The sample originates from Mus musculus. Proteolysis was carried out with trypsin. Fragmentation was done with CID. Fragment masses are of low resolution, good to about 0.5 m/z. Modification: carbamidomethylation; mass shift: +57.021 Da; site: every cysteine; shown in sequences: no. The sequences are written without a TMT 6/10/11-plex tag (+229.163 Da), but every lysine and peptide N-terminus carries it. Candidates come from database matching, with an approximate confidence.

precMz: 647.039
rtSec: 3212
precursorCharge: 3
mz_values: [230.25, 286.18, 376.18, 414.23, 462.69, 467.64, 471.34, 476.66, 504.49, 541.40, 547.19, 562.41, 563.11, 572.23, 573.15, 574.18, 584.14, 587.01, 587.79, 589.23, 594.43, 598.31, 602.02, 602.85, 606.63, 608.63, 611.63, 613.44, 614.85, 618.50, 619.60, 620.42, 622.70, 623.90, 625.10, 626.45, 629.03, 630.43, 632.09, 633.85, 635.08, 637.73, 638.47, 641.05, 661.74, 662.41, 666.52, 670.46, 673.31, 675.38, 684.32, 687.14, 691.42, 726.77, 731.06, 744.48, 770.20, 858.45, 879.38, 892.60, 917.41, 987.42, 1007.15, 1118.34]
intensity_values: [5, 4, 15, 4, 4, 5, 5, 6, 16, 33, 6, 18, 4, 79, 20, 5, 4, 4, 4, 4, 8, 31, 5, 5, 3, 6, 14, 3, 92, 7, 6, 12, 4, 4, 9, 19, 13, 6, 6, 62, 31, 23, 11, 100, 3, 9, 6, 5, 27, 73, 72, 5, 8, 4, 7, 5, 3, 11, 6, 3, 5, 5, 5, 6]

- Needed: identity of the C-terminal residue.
  K (lysine).

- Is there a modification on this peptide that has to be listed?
  None to report.

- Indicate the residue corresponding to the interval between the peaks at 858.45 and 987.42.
  The observed gap, 128.97, agrees with the residue mass of glutamate (E), 129.04.

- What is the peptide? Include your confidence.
  QLGISSHENATPVK
Estimated probability: 0.99

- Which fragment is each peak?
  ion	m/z
y1	376.18
b7^2	476.66
b8^2	541.40
y3	572.23
y3+i	573.15
b9^2	598.31
b10^2	633.85
parent-18^3	641.05
y4	673.31
b11-18^2	675.38
b11^2	684.32
y5	744.48
y6	858.45
y7	987.42

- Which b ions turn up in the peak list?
  b7, b8, b9, b10 and b11.

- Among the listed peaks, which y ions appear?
  y1, y3, y4, y5, y6 and y7.